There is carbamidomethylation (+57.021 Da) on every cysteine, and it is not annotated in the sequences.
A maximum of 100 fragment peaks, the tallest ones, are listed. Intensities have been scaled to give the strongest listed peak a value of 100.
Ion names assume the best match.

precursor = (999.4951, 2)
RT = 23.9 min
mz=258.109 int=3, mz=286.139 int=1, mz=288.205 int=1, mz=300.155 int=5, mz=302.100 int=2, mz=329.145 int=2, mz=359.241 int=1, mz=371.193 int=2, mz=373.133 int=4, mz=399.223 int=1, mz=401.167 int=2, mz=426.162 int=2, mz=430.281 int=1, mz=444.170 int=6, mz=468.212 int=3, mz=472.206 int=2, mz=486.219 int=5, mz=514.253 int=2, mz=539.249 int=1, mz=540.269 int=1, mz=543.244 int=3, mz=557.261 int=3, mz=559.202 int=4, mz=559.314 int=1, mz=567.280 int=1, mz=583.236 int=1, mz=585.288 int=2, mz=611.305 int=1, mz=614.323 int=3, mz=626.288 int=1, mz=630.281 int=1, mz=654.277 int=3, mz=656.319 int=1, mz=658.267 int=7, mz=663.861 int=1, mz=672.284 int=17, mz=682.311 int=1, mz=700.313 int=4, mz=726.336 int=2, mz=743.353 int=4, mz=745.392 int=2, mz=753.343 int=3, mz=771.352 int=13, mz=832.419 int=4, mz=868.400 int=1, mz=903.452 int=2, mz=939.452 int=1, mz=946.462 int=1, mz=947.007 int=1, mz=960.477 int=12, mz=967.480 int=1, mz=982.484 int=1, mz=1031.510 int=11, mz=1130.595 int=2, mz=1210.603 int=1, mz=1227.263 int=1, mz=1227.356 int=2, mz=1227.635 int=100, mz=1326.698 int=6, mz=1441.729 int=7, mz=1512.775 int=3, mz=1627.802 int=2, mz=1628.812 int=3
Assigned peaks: 258.109: internal DAA, 286.139: internal ADV, 288.205: y2, 300.155: b3, 302.100: internal DAD, 329.145: internal AADA, 359.241: y3, 371.193: b4, 401.167: internal DADV, 430.281: y4, 468.212: b5-H2O, 486.219: b5, 539.249: b6-H2O, 557.261: b6, 559.314: y5, 614.323: y13++, 654.277: b7-H2O, 663.861: y14++, 672.284: b7, 745.392: y7, 753.343: b8-H2O, 771.352: b8, 832.419: y8, 868.400: b9, 903.452: y9, 960.477: y10, 967.480: b10, 1031.510: y11, 1130.595: y12, 1210.603: y13-NH3, 1227.635: y13, 1326.698: y14, 1441.729: y15, 1512.775: y16, 1627.802: y17, 1628.812: y17 13C
Best candidate: LDAADADVPVAGASGEEAALR
Match confidence: 0.99
Elemental formula: C83H136N24O33; Calculated mass: 1996.9702 Da; Precursor mass error: +2.7 ppm; Share of listed intensity explained: 79%; Cleavages seen: 16 of 20; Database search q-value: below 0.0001; Precursor neutral mass: 1996.976 Da

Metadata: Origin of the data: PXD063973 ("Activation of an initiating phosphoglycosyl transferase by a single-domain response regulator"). Source organism: Myxococcus xanthus DK 1622. Experimental condition: strain: DK1622 background; material: cells. The protease here was trypsin. Instrument: Orbitrap Exploris 480 (fragmentation by HCD).